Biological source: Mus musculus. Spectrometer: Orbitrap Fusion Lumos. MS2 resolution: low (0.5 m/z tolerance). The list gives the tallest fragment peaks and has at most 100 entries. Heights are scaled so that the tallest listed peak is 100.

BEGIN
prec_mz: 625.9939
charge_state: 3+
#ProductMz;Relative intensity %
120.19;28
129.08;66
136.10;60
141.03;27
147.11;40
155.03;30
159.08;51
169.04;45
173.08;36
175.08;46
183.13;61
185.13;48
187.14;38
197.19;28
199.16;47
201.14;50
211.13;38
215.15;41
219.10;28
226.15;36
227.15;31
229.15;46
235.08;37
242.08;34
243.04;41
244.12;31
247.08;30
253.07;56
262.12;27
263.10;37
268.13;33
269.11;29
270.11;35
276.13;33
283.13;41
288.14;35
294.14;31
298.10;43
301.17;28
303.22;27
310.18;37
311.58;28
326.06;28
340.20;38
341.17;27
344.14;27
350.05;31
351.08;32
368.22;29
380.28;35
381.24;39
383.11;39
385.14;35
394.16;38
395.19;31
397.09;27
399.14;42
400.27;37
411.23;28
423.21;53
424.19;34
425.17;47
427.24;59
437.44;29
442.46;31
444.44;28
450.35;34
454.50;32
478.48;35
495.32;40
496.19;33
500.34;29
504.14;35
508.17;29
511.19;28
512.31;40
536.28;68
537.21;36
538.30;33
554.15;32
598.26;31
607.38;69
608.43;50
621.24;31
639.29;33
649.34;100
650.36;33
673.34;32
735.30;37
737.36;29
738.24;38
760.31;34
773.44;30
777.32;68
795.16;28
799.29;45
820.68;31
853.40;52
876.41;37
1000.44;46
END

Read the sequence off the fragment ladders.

Precursor at m/z 625.9939 and 3+, hence neutral mass 1874.960 Da.

y series, C-terminal residue first, counted from water plus a proton (19.018):
y1 175.08: +156.06 = R
y2 276.13: +101.05 = T
y3 423.21: +147.08 = F
y4 536.28: +113.07 = L/I
y5 649.34: +113.06 = L/I
y6 777.32: +127.98 = K/Q
y7 876.41: +99.09 = V
Mass difference, last y ion to MH+: 999.56 = residues left unassigned

For the b series, read from the N-terminus and start from a proton (1.007):
b2 159.08: +158.07 = a gap, perhaps A + S, or G + T
b3 288.14: +129.06 = E
b4 425.17: +137.03 = H
b6 639.29: +214.12 = a gap, perhaps D + V, or L/I + T
b8 853.40: +214.11 = a gap, perhaps D + V, or L/I + T
b9 1000.44: +147.04 = perhaps F, or M(+15.99)

Together the steps give [158.07]EH[214.12][214.11][147.04]V(K/Q)LLFTR, with each open stretch written as its mass. Read L as L or I.

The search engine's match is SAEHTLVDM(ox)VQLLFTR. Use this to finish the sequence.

Gap 158.07 -> SA (158.069)
Gap 214.12 -> TL (214.132)
Gap 214.11 -> VD (214.095)
Gap 147.04 -> M(ox) (147.035)
The whole peptide comes to 1874.956 Da, against 1874.960 measured.

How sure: 99%
What each peak is: 120.19 imm(F); 141.03 b2-H2O; 159.08 b2; 175.08 y1; 276.13 y2; 288.14 b3; 423.21 y3; 425.17 b4; 427.24 b8²⁺; 508.17 b5-H2O; 512.31 y8²⁺; 536.28 y4; 639.29 b6; 649.34 y5; 650.36 y5 13C; 777.32 y6; 795.16 y13²⁺; 853.40 b8; 876.41 y7; 1000.44 b9